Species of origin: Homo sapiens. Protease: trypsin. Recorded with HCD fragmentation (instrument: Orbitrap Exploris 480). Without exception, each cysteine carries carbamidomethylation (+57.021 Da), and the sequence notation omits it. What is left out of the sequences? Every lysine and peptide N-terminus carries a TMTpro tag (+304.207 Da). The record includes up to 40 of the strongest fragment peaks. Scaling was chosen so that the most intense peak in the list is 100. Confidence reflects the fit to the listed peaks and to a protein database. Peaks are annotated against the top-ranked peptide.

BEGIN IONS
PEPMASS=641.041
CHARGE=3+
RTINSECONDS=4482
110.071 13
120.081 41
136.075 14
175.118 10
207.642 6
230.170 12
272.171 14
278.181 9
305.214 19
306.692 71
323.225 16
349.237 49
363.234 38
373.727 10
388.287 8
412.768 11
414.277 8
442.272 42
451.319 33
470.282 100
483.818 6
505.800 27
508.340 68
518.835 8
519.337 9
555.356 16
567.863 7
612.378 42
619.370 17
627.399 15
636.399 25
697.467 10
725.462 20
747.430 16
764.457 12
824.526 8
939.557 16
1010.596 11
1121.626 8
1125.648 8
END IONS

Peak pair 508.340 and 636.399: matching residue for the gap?
Delta = 128.059; match: glutamine (Q) (residue mass 128.059).

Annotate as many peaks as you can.
451.32 y1 +K; 508.34 y2 +G; 636.40 y3 +Q; 764.46 y4 +Q; 442.27 b1 +H; 555.36 b2 +L; 278.18 b2²⁺; 612.38 b3 +G; 306.69 b3²⁺; 725.46 b4 +I; 363.23 b4²⁺; 824.53 b5 +V; 412.77 b5²⁺; 939.56 b6 +D; 470.28 b6²⁺; 1010.60 b7 +A; 505.80 b7²⁺; 619.37 y3-NH3; 747.43 y4-NH3; 414.28 a1; 697.47 a4; 110.07 imm. H; 120.08 imm. F; 305.21 cleaved tag

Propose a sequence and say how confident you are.
- HLGIVDAFQQGK	99%

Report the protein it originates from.
Serpin B9 (SERPINB9, P50453), residues 286 to 297.

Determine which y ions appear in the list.
y1, y2, y3 and y4.